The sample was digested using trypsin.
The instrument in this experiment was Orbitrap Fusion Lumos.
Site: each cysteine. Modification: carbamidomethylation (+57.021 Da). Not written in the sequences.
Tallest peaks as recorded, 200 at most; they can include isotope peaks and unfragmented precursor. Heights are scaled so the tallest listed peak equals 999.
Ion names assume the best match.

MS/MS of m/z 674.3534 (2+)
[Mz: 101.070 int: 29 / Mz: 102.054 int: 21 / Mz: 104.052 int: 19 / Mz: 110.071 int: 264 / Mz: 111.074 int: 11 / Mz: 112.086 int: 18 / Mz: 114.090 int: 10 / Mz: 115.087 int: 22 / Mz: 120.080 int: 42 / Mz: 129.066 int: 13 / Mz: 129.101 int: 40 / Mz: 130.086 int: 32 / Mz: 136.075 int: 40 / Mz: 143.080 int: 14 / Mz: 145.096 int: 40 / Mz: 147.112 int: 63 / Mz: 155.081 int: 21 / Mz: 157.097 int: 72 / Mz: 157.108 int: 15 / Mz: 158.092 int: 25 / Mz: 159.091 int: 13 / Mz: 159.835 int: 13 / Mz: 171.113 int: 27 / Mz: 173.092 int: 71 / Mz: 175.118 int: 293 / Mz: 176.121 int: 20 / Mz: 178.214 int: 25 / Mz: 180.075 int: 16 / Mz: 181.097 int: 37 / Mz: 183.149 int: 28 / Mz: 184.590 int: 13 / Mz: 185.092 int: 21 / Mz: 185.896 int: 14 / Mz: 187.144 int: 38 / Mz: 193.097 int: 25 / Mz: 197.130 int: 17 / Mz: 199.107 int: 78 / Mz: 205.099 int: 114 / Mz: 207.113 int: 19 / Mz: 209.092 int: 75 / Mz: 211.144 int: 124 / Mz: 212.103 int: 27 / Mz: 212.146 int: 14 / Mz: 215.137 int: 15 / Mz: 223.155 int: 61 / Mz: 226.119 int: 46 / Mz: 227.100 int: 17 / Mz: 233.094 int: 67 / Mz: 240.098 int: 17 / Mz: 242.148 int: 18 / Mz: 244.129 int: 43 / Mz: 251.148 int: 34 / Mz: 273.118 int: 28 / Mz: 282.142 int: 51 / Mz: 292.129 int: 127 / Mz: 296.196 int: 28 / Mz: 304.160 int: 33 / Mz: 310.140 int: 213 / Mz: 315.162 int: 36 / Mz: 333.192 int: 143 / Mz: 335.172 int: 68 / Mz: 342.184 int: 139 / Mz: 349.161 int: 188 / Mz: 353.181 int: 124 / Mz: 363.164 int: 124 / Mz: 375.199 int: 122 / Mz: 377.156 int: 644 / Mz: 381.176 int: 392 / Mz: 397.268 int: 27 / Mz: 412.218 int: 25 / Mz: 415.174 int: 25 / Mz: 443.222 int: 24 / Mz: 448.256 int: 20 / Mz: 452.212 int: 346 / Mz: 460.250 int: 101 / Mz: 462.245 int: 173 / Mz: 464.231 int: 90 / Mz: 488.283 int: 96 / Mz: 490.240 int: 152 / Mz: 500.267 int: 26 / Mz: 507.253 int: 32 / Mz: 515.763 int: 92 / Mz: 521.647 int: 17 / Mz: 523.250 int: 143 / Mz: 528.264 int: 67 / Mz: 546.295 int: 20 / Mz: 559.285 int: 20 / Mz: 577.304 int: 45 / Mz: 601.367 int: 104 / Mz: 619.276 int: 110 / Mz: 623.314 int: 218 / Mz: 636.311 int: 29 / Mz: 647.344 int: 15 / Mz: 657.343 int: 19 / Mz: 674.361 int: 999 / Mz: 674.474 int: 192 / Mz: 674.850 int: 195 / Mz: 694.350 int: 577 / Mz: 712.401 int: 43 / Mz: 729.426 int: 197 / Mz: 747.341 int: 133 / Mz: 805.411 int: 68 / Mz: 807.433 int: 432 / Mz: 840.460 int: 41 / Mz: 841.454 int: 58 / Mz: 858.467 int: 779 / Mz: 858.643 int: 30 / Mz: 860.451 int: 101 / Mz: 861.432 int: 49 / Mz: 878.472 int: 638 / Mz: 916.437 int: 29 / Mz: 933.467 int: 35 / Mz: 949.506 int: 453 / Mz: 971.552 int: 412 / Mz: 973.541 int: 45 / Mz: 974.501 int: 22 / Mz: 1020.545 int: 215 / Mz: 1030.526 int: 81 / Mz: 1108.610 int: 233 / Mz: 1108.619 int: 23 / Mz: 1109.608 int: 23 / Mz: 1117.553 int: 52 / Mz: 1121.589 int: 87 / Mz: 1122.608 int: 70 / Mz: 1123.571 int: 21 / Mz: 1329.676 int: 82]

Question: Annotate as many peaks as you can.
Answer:
  101.070 Imm-Q
  102.054 Imm-E
  110.071 Imm-H
  111.074 Imm-H iso1
  112.086 Imm-R-NH3
  157.108 y1-H2O
  158.092 y1-NH3
  175.118 y1
  176.121 y1 iso1
  212.103 a2
  240.098 b2
  304.160 y2
  349.161 a3
  375.199 y3
  377.156 b3
  462.245 a4
  488.283 y4
  490.240 b4
  546.295 y9-NH3++
  601.367 y5
  619.276 b5
  712.401 y6-NH3
  729.426 y6
  747.341 b6
  840.460 y7-H2O
  858.467 y7
  971.552 y8
  1108.610 y9
  1109.608 y9 iso1

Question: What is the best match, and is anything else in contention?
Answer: [Gln->pyro-Glu]-QQHIEQLLAER [99%]

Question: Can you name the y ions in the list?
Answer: y1, y2, y3, y4, y5, y6, y7, y8 and y9.

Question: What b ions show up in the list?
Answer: b2, b3, b4, b5 and b6.